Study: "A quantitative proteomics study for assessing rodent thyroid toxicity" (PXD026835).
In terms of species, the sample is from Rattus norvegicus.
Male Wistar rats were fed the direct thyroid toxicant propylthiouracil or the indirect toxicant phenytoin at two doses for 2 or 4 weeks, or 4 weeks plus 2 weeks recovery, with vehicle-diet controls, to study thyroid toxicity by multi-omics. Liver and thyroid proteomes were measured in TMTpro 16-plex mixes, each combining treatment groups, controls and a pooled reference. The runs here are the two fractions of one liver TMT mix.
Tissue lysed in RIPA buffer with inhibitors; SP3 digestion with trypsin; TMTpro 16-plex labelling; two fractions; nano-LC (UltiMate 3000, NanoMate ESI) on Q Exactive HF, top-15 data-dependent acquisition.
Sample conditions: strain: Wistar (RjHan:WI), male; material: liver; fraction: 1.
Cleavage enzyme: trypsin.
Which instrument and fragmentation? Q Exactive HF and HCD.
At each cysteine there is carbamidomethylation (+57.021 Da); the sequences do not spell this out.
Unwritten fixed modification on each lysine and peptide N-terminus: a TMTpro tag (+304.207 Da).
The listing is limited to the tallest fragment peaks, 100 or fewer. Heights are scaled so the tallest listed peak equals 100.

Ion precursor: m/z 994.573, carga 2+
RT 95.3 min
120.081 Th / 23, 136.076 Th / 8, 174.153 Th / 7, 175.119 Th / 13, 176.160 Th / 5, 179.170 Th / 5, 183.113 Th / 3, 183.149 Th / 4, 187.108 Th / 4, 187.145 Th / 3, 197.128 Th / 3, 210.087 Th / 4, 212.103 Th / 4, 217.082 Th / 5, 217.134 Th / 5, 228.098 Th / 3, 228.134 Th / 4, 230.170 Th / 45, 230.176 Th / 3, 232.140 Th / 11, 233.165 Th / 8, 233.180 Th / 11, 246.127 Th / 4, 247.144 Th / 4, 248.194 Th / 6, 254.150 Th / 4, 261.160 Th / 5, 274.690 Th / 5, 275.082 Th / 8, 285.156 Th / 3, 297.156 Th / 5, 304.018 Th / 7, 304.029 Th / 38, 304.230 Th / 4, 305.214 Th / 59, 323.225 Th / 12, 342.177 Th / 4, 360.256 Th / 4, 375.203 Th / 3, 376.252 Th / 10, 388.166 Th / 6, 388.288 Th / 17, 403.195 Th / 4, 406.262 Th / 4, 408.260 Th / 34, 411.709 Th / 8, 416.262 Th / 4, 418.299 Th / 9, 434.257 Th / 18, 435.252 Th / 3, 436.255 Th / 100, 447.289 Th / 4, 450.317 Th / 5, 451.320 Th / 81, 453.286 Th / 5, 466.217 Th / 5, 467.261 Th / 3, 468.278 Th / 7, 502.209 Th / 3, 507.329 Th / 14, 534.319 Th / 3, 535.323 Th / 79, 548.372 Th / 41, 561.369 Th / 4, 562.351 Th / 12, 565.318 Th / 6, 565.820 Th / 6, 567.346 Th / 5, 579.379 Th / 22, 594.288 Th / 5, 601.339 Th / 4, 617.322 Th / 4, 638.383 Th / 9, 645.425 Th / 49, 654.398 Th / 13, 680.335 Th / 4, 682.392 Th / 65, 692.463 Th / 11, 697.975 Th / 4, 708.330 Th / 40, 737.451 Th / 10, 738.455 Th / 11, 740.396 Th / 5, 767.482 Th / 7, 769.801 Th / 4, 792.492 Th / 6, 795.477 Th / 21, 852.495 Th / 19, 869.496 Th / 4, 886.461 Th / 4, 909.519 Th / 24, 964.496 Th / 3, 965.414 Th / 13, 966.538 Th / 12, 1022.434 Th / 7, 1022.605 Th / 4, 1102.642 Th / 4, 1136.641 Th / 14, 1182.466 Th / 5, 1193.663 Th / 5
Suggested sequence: MVFIGGINCLQK
Confidence in the match: 99%
Not ruled out: -
Molecular formula: C77[13C]14H152N18[15N]4O22S2 | Theoretical neutral mass: 1987.1244 Da | Intensity explained: 53% | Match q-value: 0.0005 | Protein: UDP-glucuronosyltransferase 1A1 (Ugt1a1, Q64550) | Measured neutral mass: 1987.131 Da | Termini: one end was not made by the enzyme
Labelled peaks: 436.255 [b1], 451.320 [y1], 535.323 [b2], 682.392 [b3], 305.214 [intact tag], 408.260 [a1], 909.519 [b6], 120.081 [F immonium], 579.379 [y2], 795.477 [b4], 852.495 [b5], 1136.641 [b8], 507.329 [a2], 654.398 [a3], 562.351 [y2-NH3], 966.538 [y5], 692.463 [y3], 233.165 [internal FI-CO], 275.082 [internal NC], 767.482 [a4], 388.166 [internal INC], 1193.663 [y8], 261.160 [internal FI], 1022.605 [b7], 342.177 [internal GGIN], 561.369 [y2-H2O], 228.134 [internal IN], 247.144 [internal VF], 285.156 [internal GIN], 375.203 [internal FIGG]